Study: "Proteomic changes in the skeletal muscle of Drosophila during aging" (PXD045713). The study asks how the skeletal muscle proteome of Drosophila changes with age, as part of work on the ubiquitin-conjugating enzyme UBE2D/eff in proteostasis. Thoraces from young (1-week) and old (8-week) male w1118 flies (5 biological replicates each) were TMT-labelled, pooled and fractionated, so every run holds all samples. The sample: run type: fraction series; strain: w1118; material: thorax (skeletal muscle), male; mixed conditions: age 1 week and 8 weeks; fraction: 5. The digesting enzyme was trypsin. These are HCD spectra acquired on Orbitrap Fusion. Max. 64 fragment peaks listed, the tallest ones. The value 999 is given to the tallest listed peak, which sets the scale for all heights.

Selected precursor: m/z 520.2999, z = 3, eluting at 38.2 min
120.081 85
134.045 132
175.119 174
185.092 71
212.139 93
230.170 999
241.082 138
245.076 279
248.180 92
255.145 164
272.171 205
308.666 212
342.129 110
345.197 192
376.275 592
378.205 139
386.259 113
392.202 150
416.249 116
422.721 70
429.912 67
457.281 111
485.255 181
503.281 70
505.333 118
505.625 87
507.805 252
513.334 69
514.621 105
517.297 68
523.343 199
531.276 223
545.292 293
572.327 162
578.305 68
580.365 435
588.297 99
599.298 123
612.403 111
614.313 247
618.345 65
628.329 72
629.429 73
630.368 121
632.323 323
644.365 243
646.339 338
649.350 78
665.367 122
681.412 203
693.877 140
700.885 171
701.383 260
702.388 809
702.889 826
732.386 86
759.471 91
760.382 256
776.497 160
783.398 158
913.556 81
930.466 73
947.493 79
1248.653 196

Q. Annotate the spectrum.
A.
* 175.119 = y(1)
* 272.171 = y(2)
* 629.429 = y(3)
* 776.497 = y(4)
* 913.556 = y(5)
* 457.281 = y(5)²⁺
* 507.805 = y(6)²⁺
* 572.327 = y(7)²⁺
* 416.249 = b(1)
* 545.292 = b(2)
* 646.339 = b(3)
* 783.398 = b(4)
* 392.202 = b(4)²⁺
* 930.466 = b(5)
* 644.365 = b(6)²⁺
* 255.145 = y(2)-NH3
* 612.403 = y(3)-NH3
* 759.471 = y(4)-NH3
* 628.329 = b(3)-H2O
* 517.297 = a(2)
* 618.345 = a(3)
* 514.621 = precursor-NH3³⁺
* 120.081 = F immonium
* 230.170 = intact tag

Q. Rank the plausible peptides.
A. [+229.1629]-WETHFK[+229.1629]PR 99%

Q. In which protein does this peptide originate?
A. Uncharacterized protein, isoform D (Dmel\CG18135, Q86BI9), residues 247 to 254; number of other genes with the same peptide: 3.

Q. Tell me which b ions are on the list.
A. b1, b2, b3, b4, b5 and b6.